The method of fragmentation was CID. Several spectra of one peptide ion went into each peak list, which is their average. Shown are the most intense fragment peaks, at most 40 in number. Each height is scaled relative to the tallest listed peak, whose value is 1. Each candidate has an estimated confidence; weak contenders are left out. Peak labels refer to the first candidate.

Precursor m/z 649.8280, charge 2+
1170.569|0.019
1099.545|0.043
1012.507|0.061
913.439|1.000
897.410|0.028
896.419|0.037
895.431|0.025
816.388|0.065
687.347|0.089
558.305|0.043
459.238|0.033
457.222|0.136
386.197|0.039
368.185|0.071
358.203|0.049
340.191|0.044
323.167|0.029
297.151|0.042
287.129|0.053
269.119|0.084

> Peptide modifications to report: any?
No.

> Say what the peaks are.
459.24 y3 | 558.31 y4 | 687.35 y5 | 816.39 y6 | 913.44 y7 | 457.22 y7 2+ | 1012.51 y8 | 1099.55 y9 | 1170.57 y10 | 287.13 b4 | 386.20 b5 | 895.43 y7-H2O | 896.42 y7-NH3 | 269.12 b4-H2O | 368.19 b5-H2O | 358.20 a5 | 897.41 y7-NH3 M+1

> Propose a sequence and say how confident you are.
1) GAASVPEEVFHR (confident)

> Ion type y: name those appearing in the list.
y3, y4, y5, y6, y7, y8, y9 and y10.

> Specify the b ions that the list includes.
b4 and b5.

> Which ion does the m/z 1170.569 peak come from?
Identity of m/z 1170.569: y10 - the last 10 residues (ASVPEEVFHR), charge 1+.

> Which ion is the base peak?
m/z 913.439, ion y7, the last 7 residues (PEEVFHR), charge 1+.